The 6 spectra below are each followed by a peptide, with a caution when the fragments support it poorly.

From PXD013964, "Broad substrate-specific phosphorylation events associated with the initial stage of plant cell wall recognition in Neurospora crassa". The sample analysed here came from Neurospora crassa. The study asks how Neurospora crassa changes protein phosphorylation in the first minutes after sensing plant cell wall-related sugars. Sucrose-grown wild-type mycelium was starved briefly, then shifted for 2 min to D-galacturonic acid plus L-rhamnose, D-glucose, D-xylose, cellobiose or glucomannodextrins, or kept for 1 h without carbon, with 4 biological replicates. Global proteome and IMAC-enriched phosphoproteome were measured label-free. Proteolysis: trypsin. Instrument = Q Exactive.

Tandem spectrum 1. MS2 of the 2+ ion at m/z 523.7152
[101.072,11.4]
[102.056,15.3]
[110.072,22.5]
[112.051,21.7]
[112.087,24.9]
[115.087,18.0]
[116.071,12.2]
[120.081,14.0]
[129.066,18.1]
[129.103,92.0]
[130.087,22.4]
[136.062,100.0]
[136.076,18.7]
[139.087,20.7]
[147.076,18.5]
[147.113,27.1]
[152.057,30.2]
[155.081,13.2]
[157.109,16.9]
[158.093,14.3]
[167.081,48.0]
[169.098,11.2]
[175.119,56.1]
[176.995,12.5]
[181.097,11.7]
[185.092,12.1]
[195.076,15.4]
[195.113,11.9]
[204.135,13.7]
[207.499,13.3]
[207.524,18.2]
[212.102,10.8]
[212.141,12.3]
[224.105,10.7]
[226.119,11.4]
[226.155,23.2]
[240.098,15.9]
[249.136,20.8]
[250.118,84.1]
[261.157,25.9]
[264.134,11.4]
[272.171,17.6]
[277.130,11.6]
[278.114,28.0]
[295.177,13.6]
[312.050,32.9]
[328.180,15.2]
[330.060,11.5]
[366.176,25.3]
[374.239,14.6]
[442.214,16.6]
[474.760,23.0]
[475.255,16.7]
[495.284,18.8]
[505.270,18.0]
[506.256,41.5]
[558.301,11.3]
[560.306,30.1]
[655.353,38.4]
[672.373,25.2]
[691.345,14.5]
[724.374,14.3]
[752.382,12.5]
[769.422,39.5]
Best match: S[Phospho]STMGEIGGK (prob. 40%); SS[Phospho]TMGEIGGK (prob. 30%); SST[Phospho]MGEIGGK (prob. 15%)
Fragment matches, assuming the first: 102.056 = imm(E), 129.103 = y1-H2O, 130.087 = y1-NH3, 147.113 = y1, 204.135 = y2, 261.157 = y3, 374.239 = y4, 560.306 = y6, 691.345 = y7

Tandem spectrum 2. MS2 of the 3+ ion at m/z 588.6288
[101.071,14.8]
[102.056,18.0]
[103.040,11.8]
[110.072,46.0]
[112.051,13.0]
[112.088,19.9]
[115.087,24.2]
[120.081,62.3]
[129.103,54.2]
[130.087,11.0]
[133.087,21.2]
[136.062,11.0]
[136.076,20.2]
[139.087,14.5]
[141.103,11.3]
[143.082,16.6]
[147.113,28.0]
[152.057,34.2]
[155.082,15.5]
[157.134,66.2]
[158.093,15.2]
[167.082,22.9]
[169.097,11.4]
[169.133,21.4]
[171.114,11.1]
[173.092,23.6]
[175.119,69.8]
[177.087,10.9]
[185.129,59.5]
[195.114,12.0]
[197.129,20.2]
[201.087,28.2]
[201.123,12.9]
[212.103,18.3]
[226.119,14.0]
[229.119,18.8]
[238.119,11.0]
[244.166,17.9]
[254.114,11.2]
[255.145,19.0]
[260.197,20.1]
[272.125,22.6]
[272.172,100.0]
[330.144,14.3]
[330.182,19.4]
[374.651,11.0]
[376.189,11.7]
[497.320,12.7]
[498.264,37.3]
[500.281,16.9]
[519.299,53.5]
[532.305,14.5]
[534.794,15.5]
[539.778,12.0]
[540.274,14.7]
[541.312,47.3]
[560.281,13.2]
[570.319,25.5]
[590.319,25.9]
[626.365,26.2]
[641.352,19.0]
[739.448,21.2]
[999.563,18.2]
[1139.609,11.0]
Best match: LAEAAAAS[Phospho]PYIKPEPR (prob. 99%)
Mods: phosphorylation on S8
Chemical formula: C76H123N20O26P
Calculated mass: 1762.8655 Da
Error: -0.5 ppm
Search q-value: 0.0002
Fragment matches: 102.056 = imm(E), 112.088 = imm(R-NH3), 136.076 = imm(Y), 157.134 = a2, 158.093 = y1-NH3, 175.119 = y1, 185.129 = b2, 254.114 = internal AEA-H2O, 255.145 = y2-NH3, 272.125 = internal AEA, 272.172 = y2, 498.264 = y4, 500.281 = y8 2+, 534.794 = y9-H3PO4 2+, 570.319 = y10-H3PO4 2+, 626.365 = y5, 641.352 = y12-H3PO4 2+, 739.448 = y6, 999.563 = y8, 1139.609 = y10-H3PO4

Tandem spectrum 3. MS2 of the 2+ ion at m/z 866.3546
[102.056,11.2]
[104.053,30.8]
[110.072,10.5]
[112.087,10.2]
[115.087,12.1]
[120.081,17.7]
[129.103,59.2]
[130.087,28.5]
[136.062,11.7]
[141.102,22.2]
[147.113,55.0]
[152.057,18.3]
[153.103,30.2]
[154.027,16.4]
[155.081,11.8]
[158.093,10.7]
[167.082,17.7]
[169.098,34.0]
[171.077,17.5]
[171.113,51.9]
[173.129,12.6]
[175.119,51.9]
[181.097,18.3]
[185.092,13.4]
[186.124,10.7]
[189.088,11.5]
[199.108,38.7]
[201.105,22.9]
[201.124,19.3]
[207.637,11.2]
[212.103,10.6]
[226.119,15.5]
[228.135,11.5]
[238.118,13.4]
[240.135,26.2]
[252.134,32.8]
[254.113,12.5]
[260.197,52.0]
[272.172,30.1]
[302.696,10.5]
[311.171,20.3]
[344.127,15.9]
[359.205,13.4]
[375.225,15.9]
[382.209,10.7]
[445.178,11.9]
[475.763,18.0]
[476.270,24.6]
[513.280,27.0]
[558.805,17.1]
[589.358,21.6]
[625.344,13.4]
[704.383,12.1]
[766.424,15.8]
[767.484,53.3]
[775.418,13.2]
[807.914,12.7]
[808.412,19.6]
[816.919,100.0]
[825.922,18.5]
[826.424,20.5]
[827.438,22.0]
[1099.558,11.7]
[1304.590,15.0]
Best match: TPMDS[Phospho]DTEADLTDIK (prob. 70%); TPMDSDT[Phospho]EADLTDIK (prob. 30%)
Fragment matches, assuming the first: 102.056 = imm(E), 104.053 = imm(M), 129.103 = y1-H2O, 130.087 = y1-NH3, 147.113 = y1, 171.113 = a2, 181.097 = b2-H2O, 199.108 = b2, 260.197 = y2, 344.127 = internal PMD, 375.225 = y3, 445.178 = b4, 476.270 = y4, 589.358 = y5, 704.383 = y6, 775.418 = y7, 1304.590 = y12-H3PO4

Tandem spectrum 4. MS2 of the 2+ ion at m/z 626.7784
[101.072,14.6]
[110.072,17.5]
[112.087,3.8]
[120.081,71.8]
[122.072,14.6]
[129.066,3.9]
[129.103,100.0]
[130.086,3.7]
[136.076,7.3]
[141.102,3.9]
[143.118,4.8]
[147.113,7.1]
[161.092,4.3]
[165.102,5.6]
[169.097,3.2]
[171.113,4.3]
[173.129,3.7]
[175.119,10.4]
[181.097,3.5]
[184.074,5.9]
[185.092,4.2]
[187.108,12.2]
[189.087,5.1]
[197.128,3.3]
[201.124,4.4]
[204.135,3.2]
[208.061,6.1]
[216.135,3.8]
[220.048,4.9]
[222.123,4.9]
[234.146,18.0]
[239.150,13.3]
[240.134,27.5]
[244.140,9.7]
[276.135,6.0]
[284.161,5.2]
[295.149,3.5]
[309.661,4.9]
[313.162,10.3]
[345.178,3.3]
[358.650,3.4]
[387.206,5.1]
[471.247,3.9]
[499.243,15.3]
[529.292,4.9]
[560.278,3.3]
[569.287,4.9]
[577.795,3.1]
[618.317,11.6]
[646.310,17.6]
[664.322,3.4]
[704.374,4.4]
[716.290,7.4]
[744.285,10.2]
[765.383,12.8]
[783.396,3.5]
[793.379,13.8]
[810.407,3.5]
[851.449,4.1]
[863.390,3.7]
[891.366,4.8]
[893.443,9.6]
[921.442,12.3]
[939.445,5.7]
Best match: RSS[Phospho]WFFQKS (prob. 95%); RS[Phospho]SWFFQKS (prob. 5%)
Mods: phosphorylation on S3
Chemical formula: C55H78N15O17P
Calculated mass: 1251.5438 Da
Error: -1.2 ppm
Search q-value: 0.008
Fragment matches, assuming the first: 101.072 = imm(Q), 112.087 = imm(R-NH3), 120.081 = imm(F), 216.135 = y2-H2O, 234.146 = y2, 244.140 = b2, 313.162 = b3-H3PO4, 345.178 = y3-NH3, 499.243 = b4-H3PO4, 577.795 = prec-H3PO4 2+, 646.310 = b5-H3PO4, 716.290 = a5, 744.285 = b5, 793.379 = b6-H3PO4, 891.366 = b6, 921.442 = b7-H3PO4

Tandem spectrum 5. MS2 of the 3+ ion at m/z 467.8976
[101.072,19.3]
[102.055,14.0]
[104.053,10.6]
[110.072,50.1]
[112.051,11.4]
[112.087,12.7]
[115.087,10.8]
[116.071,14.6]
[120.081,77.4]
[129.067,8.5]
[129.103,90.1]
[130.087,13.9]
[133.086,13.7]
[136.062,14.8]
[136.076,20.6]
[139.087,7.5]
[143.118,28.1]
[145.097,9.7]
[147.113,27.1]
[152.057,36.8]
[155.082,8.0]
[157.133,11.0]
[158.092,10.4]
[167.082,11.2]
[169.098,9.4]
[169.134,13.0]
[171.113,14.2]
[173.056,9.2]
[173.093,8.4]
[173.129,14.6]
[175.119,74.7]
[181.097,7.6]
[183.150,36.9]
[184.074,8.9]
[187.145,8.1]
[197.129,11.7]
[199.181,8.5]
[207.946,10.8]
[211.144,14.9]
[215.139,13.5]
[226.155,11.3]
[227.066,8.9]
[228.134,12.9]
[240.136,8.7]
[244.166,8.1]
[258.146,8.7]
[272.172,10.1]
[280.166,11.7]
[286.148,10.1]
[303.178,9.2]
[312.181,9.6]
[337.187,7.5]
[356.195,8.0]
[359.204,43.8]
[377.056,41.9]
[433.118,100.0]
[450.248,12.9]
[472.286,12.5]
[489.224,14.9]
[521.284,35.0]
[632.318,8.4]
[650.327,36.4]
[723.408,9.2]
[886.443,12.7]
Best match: LGTKSS[Phospho]FELPSR (prob. 45%); LGTKS[Phospho]SFELPSR (prob. 35%); LGT[Phospho]KSSFELPSR (prob. 10%)
Fragment matches, assuming the first: 102.055 = imm(E), 112.087 = imm(R-NH3), 120.081 = imm(F), 143.118 = a2, 158.092 = y1-NH3, 171.113 = b2, 175.119 = y1, 228.134 = y4-NH3 2+, 244.166 = a3, 359.204 = y3, 472.286 = y4

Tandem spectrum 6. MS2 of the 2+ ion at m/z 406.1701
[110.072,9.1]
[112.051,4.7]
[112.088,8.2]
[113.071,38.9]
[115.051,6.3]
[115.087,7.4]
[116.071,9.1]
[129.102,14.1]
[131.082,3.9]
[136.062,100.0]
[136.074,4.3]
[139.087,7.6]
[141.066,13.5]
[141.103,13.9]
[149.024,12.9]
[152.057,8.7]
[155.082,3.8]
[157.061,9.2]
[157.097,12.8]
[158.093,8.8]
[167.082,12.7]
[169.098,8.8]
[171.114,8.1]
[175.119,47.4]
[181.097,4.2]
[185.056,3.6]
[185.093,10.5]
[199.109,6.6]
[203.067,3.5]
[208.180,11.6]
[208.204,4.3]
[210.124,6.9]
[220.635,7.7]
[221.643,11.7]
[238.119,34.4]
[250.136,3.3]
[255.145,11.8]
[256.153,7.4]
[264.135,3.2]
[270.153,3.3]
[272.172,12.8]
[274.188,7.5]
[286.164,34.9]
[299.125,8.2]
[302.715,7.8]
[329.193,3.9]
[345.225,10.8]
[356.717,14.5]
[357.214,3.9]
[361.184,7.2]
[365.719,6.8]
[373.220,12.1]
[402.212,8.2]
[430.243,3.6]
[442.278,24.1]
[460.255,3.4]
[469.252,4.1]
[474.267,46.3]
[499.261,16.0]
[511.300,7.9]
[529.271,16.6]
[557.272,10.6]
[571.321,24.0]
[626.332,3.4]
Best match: SPS[Phospho]VADR (prob. 50%); S[Phospho]PSVADR (prob. 45%)
Fragment matches, assuming the first: 112.088 = imm(R-NH3), 157.097 = a2, 158.093 = y1-NH3, 167.082 = b2-H2O, 175.119 = y1, 185.093 = b2, 361.184 = y3, 460.255 = y4, 529.271 = y5-H3PO4, 626.332 = y6-H3PO4